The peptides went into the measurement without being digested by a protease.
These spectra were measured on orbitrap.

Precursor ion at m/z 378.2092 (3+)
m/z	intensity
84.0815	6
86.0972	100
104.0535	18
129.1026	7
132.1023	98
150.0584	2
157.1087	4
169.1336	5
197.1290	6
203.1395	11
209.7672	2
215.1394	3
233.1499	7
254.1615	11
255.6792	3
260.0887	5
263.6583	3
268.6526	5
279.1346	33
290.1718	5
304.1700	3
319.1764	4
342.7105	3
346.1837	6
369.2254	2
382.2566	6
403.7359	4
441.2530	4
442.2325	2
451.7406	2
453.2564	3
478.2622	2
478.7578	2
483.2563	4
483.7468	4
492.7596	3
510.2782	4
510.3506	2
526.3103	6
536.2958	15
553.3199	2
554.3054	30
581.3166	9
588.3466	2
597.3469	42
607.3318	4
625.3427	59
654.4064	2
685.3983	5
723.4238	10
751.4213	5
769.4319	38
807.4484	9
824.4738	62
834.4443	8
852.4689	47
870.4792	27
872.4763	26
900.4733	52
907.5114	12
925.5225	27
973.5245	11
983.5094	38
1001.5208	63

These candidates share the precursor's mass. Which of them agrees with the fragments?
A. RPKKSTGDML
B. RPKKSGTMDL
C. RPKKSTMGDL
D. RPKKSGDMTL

The peptide is RPKKSGDMTL (D). Match counts for b and y ions: 7 for A, 7 for B, 6 for C and 10 for D.

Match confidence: 99%
Fragment assignments:
- immonium K-NH3, 84.0815
- immonium L/I, 86.0972
- immonium M, 104.0535
- y1, 132.1023
- y2-H2O, 215.1394
- y2, 233.1499
- b2, 254.1615
- b4++, 255.6792
- int. SGD, 260.0887
- y3-H2O, 346.1837
- b3, 382.2566
- b4, 510.3506
- b6, 654.4064
- b7-H2O, 751.4213
- b7, 769.4319
- a8, 872.4763
- b8, 900.4733
- a9, 973.5245
- b9-H2O, 983.5094
- b9, 1001.5208